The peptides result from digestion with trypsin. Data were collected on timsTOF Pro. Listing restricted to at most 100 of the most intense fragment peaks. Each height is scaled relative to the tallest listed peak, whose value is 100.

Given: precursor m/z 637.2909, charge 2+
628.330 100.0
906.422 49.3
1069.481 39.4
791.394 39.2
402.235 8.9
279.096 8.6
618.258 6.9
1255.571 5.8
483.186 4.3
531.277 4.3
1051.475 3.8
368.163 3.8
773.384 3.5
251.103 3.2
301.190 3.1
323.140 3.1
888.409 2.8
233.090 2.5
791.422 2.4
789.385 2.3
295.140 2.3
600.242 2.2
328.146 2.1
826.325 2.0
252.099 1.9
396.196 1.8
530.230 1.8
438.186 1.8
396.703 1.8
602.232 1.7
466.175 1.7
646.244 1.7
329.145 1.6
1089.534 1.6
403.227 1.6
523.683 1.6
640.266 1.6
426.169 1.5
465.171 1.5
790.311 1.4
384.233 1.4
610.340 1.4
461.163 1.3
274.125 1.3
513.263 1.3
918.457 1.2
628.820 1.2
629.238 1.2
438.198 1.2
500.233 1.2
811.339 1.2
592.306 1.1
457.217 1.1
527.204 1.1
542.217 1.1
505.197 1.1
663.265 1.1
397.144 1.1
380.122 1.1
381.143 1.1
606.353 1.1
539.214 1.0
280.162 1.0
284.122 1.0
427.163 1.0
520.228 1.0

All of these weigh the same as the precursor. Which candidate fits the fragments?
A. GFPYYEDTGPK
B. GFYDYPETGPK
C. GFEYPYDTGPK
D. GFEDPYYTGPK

It is B, GFYDYPETGPK. The b and y ion matches total 3 for A, 11 for B, 3 for C and 3 for D.

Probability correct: 99%
Ion assignments: 251.103 internal YD-CO | 279.096 internal YD | 301.190 y3 | 368.163 b3 | 396.196 y7 2+ | 402.235 y4 | 426.169 internal FYD | 465.171 b4-H2O | 483.186 b4 | 513.263 y5-H2O | 531.277 y5 | 539.214 internal YDYP | 618.258 a5 | 628.330 y6 | 646.244 b5 | 773.384 y7-H2O | 791.394 y7 | 888.409 y8-H2O | 906.422 y8 | 1051.475 y9-H2O | 1069.481 y9